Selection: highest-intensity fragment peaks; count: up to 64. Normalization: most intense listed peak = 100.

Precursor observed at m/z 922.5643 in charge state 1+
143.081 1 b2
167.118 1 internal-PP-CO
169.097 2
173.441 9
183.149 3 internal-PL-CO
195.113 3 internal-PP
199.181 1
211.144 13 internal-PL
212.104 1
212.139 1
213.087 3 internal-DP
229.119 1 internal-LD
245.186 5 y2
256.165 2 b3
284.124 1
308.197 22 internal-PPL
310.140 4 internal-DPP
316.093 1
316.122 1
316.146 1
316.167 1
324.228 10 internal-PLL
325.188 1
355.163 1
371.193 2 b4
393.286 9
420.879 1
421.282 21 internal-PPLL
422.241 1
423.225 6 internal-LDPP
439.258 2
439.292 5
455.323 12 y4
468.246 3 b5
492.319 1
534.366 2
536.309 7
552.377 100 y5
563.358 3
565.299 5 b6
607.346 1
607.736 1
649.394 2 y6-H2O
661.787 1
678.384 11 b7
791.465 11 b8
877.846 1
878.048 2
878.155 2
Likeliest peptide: AALDPPLLI
ID confidence: 0.99
PTMs: none
Monoisotopic mass: 921.5535 Da
Precursor mass error: +3.8 ppm
Matched intensity: 79%
Backbone bonds with an ion: 7 of 8
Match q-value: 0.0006
Observed mass: 921.557 Da
Residues the ladder does not order: none

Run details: The biological source of the sample is Homo sapiens. Digestion protocol: none (no protease). Mass spectrometer: Orbitrap Fusion.